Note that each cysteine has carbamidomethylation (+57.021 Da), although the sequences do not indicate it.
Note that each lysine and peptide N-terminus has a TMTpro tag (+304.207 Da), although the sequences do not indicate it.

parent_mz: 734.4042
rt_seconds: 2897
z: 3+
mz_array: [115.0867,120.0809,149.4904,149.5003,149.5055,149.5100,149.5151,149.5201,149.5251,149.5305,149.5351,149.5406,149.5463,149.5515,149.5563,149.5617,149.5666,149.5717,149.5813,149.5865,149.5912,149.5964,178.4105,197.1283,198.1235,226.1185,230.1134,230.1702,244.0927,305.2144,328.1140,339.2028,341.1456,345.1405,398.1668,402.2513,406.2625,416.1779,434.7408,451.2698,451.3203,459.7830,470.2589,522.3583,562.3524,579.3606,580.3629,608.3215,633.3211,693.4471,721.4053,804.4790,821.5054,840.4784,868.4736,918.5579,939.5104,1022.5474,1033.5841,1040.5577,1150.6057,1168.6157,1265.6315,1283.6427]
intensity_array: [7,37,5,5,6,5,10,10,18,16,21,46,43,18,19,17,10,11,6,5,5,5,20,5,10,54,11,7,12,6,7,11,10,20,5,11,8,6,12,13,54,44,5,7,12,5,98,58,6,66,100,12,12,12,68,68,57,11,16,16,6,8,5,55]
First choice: TSDLFATQDPQIEK
Probability correct: 99%
Modified residues: only the fixed ones | Elemental formula: C85[13C]14H159N19[15N]4O32 | Theoretical neutral mass: 2200.1873 Da | Error: +1.6 ppm | Explained intensity: 73% | Bonds covered: 12 of 13 | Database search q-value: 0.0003 | Order not shown by the fragments: S2-D3
Ion assignments:
m/z 451.3203: y1 +K
m/z 580.3629: y2 +E
m/z 693.4471: y3 +I
m/z 821.5054: y4 +Q
m/z 918.5579: y5 +P
m/z 459.7830: y5^2
m/z 1033.5841: y6 +D
m/z 406.2625: b1 +T
m/z 608.3215: b3 +SD
m/z 721.4053: b4 +L
m/z 868.4736: b5 +F
m/z 939.5104: b6 +A
m/z 1040.5577: b7 +T
m/z 1168.6157: b8 +Q
m/z 1283.6427: b9 +D
m/z 562.3524: y2-H2O
m/z 804.4790: y4-NH3
m/z 402.2513: y4-H2O^2
m/z 451.2698: y5-NH3^2
m/z 1022.5474: b7-H2O
m/z 1150.6057: b8-H2O
m/z 1265.6315: b9-H2O
m/z 840.4784: a5
m/z 198.1235: int PQ-CO
m/z 226.1185: int PQ
m/z 230.1134: int TQ
m/z 244.0927: int QD
m/z 339.2028: int PQI
m/z 341.1456: int QDP
m/z 345.1405: int TQD
m/z 416.1779: int ATQD
m/z 120.0809: F immonium
m/z 305.2144: intact tag

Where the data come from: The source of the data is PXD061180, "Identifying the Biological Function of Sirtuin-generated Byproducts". Species: Homo sapiens. The sample: strain: HCT116; material: cell lysate; extract: soluble fraction after 48-58 °C heat gradient; multiplexed treatments: water control, O-acetyl-ADP-ribose, ADP-ribose, nicotinamide, NAD, AMP (1 mM each). Digestion protease: trypsin. Acquisition details: instrument Orbitrap Fusion Lumos, fragmentation HCD.